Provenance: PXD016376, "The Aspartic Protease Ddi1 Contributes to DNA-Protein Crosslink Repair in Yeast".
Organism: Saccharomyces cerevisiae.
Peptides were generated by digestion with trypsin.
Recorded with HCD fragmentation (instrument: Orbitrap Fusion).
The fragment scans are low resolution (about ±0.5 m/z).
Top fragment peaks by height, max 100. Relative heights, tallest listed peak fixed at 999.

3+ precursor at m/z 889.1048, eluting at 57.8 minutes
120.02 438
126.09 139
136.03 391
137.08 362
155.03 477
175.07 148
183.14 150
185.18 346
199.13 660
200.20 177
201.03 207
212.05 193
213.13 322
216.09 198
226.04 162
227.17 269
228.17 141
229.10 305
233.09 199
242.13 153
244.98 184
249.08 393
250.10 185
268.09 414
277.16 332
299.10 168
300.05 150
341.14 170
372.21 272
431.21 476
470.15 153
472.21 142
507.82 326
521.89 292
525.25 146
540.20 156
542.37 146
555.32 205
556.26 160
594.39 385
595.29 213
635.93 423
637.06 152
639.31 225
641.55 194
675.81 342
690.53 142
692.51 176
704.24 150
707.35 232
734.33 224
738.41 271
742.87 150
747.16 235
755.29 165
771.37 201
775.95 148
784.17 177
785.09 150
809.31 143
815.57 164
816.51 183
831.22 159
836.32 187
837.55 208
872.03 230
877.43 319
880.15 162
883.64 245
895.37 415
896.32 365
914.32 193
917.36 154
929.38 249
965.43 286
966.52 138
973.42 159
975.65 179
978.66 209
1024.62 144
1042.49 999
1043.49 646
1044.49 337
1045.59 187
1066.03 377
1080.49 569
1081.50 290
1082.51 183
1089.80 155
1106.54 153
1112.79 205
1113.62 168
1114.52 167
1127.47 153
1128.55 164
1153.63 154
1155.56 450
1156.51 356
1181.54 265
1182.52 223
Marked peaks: y(1)+ at 155.03, y(2)+ at 268.09, y(3)+ at 431.21, y(3)++ at 216.09, y(4)+ at 594.39, y(5)+ at 707.35, y(6)+ at 836.32, y(7)+ at 965.43, y(8)+ at 1080.49, y(9)+ at 1181.54, b(2)+ at 227.17, b(7)+ at 895.37, b(8)+ at 1042.49, b(8)++ at 521.89, b(9)+ at 1155.56, b(11)++ at 692.51, b(12)++ at 742.87, a(2)+ at 199.13, imm(F) at 120.02, imm(Y) at 136.03, y(7)+ isotope at 966.52, b(8)+ isotope at 1043.49, y(8)+ isotope at 1081.50, b(9)+ isotope at 1156.51, y(9)+ isotope at 1182.52
ID: ILDER(+10)EEFINNTTDEELYYIK(+8) (prob. 99%)
Formula: C106[13C]12H179N21[15N]6O42; Calculated monoisotopic mass: 2664.2926 Da; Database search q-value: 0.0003; From protein: DNA replication licensing factor MCM4 (MCM4, P30665); Location: 208-228; Organism: Saccharomyces cerevisiae; Order not fixed by the main ion series: D3-E7